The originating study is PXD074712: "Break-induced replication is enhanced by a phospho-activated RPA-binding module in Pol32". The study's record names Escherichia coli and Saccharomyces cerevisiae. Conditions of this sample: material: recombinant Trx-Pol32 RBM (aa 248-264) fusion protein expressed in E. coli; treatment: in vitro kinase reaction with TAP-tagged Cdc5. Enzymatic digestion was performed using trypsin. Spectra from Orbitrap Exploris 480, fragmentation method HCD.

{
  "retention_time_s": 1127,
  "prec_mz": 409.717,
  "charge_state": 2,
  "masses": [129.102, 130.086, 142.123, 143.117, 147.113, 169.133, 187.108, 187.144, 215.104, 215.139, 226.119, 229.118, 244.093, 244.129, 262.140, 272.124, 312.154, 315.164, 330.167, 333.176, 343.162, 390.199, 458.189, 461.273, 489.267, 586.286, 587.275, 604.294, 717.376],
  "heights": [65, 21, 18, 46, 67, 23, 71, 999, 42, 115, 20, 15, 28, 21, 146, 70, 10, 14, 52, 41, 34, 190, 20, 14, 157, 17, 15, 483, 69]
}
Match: TLDVGADK
Certainty: secure, 99%
Mods: none
Bonds covered: 7 of 7
Protein match: Phosphoenolpyruvate-dependent phosphotransferase system (ptsP, P37177)
Location: 499-506
Fragment annotation: 129.10 -> y1-H2O | 130.09 -> y1-NH3 | 147.11 -> y1 | 187.11 -> internal DV-CO | 187.14 -> a2 | 215.10 -> internal DV | 215.14 -> b2 | 229.12 -> internal LD | 244.09 -> internal GAD | 244.13 -> y2-H2O | 262.14 -> y2 | 272.12 -> internal DVG | 312.15 -> b3-H2O | 315.16 -> y3-H2O | 330.17 -> b3 | 333.18 -> y3 | 343.16 -> internal DVGA | 390.20 -> y4 | 489.27 -> y5 | 586.29 -> y6-H2O | 604.29 -> y6 | 717.38 -> y7